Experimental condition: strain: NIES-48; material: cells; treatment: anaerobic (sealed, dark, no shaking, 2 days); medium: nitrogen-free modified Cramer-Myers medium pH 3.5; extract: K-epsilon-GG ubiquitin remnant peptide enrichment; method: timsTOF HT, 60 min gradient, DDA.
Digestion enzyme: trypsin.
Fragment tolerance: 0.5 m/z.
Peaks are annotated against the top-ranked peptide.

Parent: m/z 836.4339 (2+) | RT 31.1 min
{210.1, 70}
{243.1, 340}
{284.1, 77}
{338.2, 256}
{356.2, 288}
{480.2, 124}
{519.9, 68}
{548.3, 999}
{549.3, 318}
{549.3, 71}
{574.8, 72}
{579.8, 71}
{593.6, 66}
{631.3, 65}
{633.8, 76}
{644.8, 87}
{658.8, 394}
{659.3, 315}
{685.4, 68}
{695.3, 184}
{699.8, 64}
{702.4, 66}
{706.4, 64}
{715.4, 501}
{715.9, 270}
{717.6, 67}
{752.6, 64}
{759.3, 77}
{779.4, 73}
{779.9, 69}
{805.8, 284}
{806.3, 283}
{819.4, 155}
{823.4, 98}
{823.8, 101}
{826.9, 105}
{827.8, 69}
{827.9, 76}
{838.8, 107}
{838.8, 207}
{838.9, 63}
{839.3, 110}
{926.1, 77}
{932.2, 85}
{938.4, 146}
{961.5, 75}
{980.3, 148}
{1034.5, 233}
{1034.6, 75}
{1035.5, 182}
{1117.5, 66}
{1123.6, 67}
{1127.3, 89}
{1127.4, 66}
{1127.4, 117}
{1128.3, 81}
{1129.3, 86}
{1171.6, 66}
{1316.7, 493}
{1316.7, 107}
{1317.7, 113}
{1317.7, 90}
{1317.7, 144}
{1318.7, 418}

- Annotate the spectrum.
  480.2 -> y4 | 1034.5 -> y9 | 574.8 -> y10^2+ +N | 1316.7 -> y12 +PA | 658.8 -> y12^2+ | 715.4 -> y13^2+ +L | 779.4 -> y14^2+ +Q | 243.1 -> b2 +NQ | 356.2 -> b3 +L | 706.4 -> y13-H2O^2+ | 338.2 -> b3-H2O | 961.5 -> b9-NH3

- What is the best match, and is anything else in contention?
  NQLPANPENTIYAVK
Match confidence: 0.99

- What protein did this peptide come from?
  Heat shock 70 kDa protein (HSPA-5, A0AA51YE97), residues 81 to 95.

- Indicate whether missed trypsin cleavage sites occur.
  None were missed.

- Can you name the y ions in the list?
  y4, y9, y10, y12, y13 and y14.

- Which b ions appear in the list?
  b2 and b3.